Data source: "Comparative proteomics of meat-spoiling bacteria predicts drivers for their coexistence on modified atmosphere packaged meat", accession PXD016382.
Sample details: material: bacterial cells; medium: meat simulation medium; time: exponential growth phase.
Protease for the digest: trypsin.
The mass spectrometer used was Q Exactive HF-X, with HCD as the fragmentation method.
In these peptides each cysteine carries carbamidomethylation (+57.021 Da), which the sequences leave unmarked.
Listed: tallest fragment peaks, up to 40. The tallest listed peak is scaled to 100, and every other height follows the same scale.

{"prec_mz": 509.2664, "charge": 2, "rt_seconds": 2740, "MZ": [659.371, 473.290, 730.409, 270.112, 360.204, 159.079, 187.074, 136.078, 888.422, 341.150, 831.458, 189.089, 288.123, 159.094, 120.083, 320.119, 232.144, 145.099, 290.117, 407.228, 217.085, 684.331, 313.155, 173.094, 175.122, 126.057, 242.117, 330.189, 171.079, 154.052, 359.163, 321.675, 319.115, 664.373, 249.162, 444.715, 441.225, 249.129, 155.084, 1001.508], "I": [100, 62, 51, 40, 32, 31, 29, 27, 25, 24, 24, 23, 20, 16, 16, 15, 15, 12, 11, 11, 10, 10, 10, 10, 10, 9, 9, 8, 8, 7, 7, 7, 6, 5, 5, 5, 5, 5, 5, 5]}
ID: DATAWLQGR
Estimated confidence: 99%
Modified residues: none
Formula: C44H68N14O14
Calculated mass: 1016.5039 Da
Mass error: +14.0 ppm
Backbone bonds with an ion: 7 of 8
Neutral mass: 1016.518 Da
Residues whose order the peaks leave open: D1-A2
Fragment assignments: 659.37 [y5+] | 473.29 [y4+] | 730.41 [y6+] | 270.11 [b3-H2O+] | 360.20 [y3+] | 159.08 [a2+] | 187.07 [b2+] | 341.15 [b4-H2O+] | 831.46 [y7+] | 288.12 [b3+] | 159.09 [imm W] | 232.14 [y2+] | 145.10 [int. AT-CO] | 407.23 [y7-H2O++] | 173.09 [int. AT] | 175.12 [y1+] | 330.19 [y5++] | 359.16 [b4+] | 321.68 [y5-NH3++] | 155.08 [int. AT-H2O]
Likely also present: SEGSYIGFGWHER, 3+, precursor 508.91. Ions: 217.09 [b2+] | 441.23 [y3+] | 684.33 [y5+] | 888.42 [y7+] | 1001.51 [y8+]